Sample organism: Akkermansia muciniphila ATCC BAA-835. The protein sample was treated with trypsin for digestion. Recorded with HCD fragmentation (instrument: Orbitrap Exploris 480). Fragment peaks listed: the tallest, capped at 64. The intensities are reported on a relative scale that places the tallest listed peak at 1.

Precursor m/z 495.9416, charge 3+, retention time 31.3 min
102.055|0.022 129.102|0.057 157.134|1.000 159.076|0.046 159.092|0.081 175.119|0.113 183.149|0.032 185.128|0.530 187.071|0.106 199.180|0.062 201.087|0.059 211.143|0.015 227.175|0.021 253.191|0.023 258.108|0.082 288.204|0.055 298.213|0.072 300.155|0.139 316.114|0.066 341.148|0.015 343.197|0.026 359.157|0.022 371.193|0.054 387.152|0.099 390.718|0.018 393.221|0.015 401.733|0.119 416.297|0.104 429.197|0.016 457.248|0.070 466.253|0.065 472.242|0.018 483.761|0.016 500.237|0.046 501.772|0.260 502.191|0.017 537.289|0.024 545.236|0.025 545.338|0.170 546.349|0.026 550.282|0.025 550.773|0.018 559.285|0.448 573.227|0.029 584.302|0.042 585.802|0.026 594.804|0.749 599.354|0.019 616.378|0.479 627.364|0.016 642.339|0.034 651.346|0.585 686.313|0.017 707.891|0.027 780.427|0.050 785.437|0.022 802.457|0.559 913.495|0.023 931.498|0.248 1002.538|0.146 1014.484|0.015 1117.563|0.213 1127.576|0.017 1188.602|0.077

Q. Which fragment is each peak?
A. y1+ +R = 175.119, y2+ +I = 288.204, y3+ +K = 416.297, y4+ +E = 545.338, y5+ +A = 616.378, y6+ +W = 802.457, y6++ = 401.733, y7+ +E = 931.498, y7++ = 466.253, y8+ +A = 1002.538, y8++ = 501.772, y9+ +D = 1117.563, y9++ = 559.285, y10+ +A = 1188.602, y10++ = 594.804, y11++ +L = 651.346, y12++ +L = 707.891, b2+ +AL = 185.128, b3+ +L = 298.213, y5-NH3+ = 599.354, y6-NH3+ = 785.437, y6-NH3++ = 393.221, y7-H2O+ = 913.495, y7-H2O++ = 457.248, y9-H2O++ = 550.282, y9-NH3++ = 550.773, y10-H2O++ = 585.802, y11-H2O++ = 642.339, a2+ = 157.134, int AD-CO = 159.076, int AD = 187.071, int LL-CO = 199.180, int AE = 201.087, int LL = 227.175, int ADA = 258.108, int LAD = 300.155, int DAE = 316.114, int LADA = 371.193, int ADAE = 387.152, int DAEW = 502.191, E immonium = 102.055, W immonium = 159.092

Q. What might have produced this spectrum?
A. ALLADAEWAEKIR
Confidence in the match: almost certain